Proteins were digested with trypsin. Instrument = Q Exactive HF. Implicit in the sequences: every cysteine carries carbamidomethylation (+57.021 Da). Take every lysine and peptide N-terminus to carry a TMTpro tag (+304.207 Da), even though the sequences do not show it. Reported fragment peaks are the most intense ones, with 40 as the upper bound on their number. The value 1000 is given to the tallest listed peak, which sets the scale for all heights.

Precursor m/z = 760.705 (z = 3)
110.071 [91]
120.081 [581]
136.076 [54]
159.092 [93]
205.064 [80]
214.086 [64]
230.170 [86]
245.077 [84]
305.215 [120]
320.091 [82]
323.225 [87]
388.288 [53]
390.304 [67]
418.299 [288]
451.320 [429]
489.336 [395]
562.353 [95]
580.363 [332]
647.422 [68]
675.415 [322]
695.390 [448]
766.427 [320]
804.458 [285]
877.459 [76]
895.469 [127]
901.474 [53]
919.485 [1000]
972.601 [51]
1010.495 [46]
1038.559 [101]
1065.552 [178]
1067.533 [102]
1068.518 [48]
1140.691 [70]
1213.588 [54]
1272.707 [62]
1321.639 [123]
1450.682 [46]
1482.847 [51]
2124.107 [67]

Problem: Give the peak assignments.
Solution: 451.320 -> y1 +K | 580.363 -> y2 +E | 695.390 -> y3 +D | 766.427 -> y4 +A | 895.469 -> y5 +E | 1010.495 -> y6 +D | 418.299 -> b1 +I | 489.336 -> b2 +A | 675.415 -> b3 +W | 804.458 -> b4 +E | 919.485 -> b5 +D | 1213.588 -> b7 +FM(+15.99) | 562.353 -> y2-H2O | 877.459 -> y5-H2O | 901.474 -> b5-H2O | 1321.639 -> b9-CH4SO | 1450.682 -> b10-CH4SO | 390.304 -> a1 | 647.422 -> a3 | 205.064 -> internal M(+15.99)G | 245.077 -> internal ED | 320.091 -> internal M(+15.99)GD | 120.081 -> F immonium | 159.092 -> W immonium | 305.215 -> cleaved tag

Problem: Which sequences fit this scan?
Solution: IAWEDFM(+15.99)GDEADEK
Confidence in the match: very high

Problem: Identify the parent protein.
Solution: Claudin domain containing 1 (Cldnd1, G3V674), residues 148 to 161.

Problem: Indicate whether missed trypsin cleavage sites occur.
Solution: The peptide contains none.